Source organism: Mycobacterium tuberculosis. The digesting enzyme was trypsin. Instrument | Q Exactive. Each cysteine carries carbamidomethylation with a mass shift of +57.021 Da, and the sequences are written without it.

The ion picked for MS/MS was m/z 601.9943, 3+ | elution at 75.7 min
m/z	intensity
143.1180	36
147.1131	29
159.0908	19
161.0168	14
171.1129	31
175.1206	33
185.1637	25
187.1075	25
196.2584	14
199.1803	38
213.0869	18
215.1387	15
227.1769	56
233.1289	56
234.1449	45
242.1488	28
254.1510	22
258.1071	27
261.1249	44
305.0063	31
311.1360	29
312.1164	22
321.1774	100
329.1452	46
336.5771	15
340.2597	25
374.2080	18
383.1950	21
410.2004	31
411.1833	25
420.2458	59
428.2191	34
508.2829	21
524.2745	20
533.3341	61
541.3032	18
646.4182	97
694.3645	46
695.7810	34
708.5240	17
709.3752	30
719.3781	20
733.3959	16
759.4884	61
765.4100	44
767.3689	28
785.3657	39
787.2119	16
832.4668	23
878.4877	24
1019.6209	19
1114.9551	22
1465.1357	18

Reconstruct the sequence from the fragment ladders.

For precursor m/z 601.9943 and charge 3+: neutral mass 1802.961 Da.

From a start of water plus a proton (19.018), the y ions read from the C-terminal end:
y1 147.1131: +128.0953 = K
y2 234.1449: +87.0318 = S
y3 321.1774: +87.0325 = S
y4 420.2458: +99.0684 = V
y5 533.3341: +113.0883 = L/I
y6 646.4182: +113.0841 = L/I
y7 759.4884: +113.0702 = L/I
y9 1019.6209: +260.1325 = a gap (could be F + L/I, or L/I + M(+15.99), or P + Y, in either order)
Beyond the last y ion, up to the whole peptide (MH+): 784.35 = residues left unassigned

b ions in order from the N-terminus, measured from a proton (1.007):
b2 258.1071: +257.0998 = a gap (could be A + W, or C(+57.02) + P, or E + Q, in either order)
b3 329.1452: +71.0381 = A
b4 428.2191: +99.0739 = V
b5 541.3032: +113.0841 = L/I
b7 785.3657: +244.0625 = a gap (could be D + E, in either order)

These singly charged ions give only part of the sequence: {257.0998}AVL{244.0625}{260.1325}LLLVSSK. Any L could be I.

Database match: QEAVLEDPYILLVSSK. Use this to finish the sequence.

QE accounts for the 257.0998 gap (calc. 257.101).
ED accounts for the 244.0625 gap (calc. 244.070).
PY accounts for the 260.1325 gap (calc. 260.116).
The peptide's calculated mass is 1802.967 Da.

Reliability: near certain
Assigned peaks: {"internal-AV-CO": 143.1180, "y1": 147.1131, "internal-AV": 171.1129, "internal-VS": 187.1075, "internal-IL-CO": 199.1803, "internal-DP": 213.0869, "internal-IL": 227.1769, "internal-PY-CO": 233.1289, "y2": 234.1449, "b2": 258.1071, "internal-PY": 261.1249, "b3-H2O": 311.1360, "b3-NH3": 312.1164, "y3": 321.1774, "b3": 329.1452, "internal-ILL": 340.2597, "internal-PYI": 374.2080, "b4-H2O": 410.2004, "b4-NH3": 411.1833, "y4": 420.2458, "b4": 428.2191, "b5-NH3": 524.2745, "y5": 533.3341, "b5": 541.3032, "y6": 646.4182, "y7": 759.4884, "b7-H2O": 767.3689, "b7": 785.3657, "y9": 1019.6209}